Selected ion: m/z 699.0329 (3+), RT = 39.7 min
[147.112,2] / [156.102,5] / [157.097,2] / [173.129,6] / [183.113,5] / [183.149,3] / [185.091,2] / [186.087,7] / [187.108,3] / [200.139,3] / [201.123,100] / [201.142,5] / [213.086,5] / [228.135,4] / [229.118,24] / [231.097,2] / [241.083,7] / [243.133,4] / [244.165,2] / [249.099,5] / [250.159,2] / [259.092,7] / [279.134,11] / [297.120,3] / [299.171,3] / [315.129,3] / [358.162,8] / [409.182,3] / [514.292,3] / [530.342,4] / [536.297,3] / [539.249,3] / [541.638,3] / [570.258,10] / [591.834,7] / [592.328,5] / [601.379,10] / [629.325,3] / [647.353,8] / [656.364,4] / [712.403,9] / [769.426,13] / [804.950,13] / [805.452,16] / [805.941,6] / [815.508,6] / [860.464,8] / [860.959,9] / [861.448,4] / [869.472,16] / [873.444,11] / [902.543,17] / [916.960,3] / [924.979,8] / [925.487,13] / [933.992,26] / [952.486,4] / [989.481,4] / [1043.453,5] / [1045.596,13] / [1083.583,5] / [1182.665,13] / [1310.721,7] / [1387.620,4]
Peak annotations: 201.123 [a2] | 933.992 [y16^2] | 229.118 [b2] | 902.543 [y8] | 869.472 [y15^2] | 805.452 [y14^2 M+1] | 804.950 [y14^2] | 1045.596 [y9] | 1182.665 [y10] | 925.487 [y16-NH3^2] | 769.426 [y13^2] | 601.379 [y5] | 860.959 [y15-NH3^2] | 712.403 [y12^2] | 358.162 [b3] | 924.979 [y16-H2O^2] | 647.353 [y11-NH3^2] | 860.464 [y15-H2O^2] | 591.834 [y10^2] | 259.092 [internal EE] | 1310.721 [y11] | 186.087 [internal AN] | 241.083 [internal EE-H2O] | 815.508 [y7] | 213.086 [internal E(+14.02)S-H2O] | 530.342 [y4] | 228.135 [internal NI] | 243.133 [internal LE] | 200.139 [y3-NH3^2] | 514.292 [y9-H2O^2] | 315.129 [internal EAN] | 299.171 [internal ANI] | 297.120 [internal EAN-H2O] | 409.182 [internal QHE(+14.02)] | 231.097 [internal E(+14.02)S] | 147.112 [y1]
Top candidate: DLEEANIQHE(+14.02)STLANLRK
How sure: very likely
Mods: methylation on E10
Monoisotopic mass: 2094.0705 Da
Intensity explained: 76%
Cleavages seen: 13 of 17
Observed mass: 2094.077 Da
Residues whose order the peaks leave open: D1-L2, T12-L13, N15-R17

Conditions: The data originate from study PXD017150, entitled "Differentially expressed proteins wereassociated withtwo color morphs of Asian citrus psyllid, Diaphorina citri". The sample comes from Diaphorina citri. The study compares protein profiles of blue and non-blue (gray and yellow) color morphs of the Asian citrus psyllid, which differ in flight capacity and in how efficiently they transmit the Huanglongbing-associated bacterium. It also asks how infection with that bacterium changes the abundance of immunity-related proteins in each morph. Peptides were generated by digestion with trypsin. Acquisition instrument: Q Exactive.